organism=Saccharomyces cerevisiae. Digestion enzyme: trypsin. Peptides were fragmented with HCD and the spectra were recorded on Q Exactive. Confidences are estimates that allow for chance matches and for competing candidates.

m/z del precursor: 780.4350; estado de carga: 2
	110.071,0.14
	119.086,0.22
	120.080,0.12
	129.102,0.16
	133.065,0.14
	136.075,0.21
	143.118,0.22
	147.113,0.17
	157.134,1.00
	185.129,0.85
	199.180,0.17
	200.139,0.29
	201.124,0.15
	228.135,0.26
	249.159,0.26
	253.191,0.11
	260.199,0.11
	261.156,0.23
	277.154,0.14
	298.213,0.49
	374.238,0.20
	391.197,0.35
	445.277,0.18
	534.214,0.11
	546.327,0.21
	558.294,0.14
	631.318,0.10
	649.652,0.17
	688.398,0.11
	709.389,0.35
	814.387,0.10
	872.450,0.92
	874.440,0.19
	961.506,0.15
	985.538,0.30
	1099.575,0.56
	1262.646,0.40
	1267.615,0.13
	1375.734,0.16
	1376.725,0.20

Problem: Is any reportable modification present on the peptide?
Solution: No modification to report.

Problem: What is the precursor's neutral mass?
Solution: Applying (m/z − 1.00728) × 2 yields 1558.855 Da.

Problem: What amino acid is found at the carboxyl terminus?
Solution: Lysine, symbol K.

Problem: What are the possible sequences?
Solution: AILYNIYYTALNK [0.90]

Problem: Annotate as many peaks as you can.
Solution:
147.113 y1+
261.156 y2+
374.238 y3+
445.277 y4+
546.327 y5+
709.389 y6+
872.450 y7+
985.538 y8+
1099.575 y9+
1262.646 y10+
1375.734 y11+
185.129 b2+
298.213 b3+
688.398 b6+
129.102 y1-H2O+
558.294 b5-NH3+
157.134 a2+
200.139 internal NI-CO
228.135 internal NI
249.159 internal LY-CO
277.154 internal LY
391.197 internal LYN
136.075 immonium Y
1376.725 y11+ 13C

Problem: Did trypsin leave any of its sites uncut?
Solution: It has none.

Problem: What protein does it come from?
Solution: Eukaryotic translation initiation factor 3 subunit C (NIP1, P32497), residues 502 to 514.

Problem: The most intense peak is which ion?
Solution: m/z 157.134 corresponds to a2+, i.e. the first 2 residues (AI), charge 1+, minus CO.